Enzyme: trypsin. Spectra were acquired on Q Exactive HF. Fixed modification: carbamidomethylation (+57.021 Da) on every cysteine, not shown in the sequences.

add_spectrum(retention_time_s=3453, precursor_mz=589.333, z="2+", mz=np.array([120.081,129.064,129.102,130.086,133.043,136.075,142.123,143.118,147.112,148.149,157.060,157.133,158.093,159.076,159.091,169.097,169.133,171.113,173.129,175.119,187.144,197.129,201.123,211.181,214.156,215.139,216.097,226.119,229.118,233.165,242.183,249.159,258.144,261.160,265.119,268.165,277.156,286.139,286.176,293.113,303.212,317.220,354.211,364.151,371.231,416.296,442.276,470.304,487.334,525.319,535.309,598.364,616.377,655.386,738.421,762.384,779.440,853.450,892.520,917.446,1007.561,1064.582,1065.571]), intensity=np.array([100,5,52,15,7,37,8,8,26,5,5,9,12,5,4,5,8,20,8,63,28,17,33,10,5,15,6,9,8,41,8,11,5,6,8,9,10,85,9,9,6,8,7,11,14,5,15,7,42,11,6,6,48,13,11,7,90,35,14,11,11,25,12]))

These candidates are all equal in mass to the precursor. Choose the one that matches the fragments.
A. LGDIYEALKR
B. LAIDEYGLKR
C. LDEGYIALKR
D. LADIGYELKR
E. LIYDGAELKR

A
b and y ions matched: 11 for A, 4 for B, 6 for C, 4 for D and 5 for E.

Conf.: almost certain
Peak identities: 136.08 imm. Y, 143.12 a2, 158.09 y1-NH3, 171.11 b2, 175.12 y1, 201.12 int. DI-CO, 229.12 int. DI, 249.16 int. IY-CO, 258.14 a3, 265.12 int. YE-CO, 277.16 int. IY, 286.14 b3, 293.11 int. YE, 303.21 y2, 364.15 int. YEA, 416.30 y3, 470.30 y4-NH3, 487.33 y4, 598.36 y5-H2O, 616.38 y5, 779.44 y6, 892.52 y7, 1007.56 y8, 1064.58 y9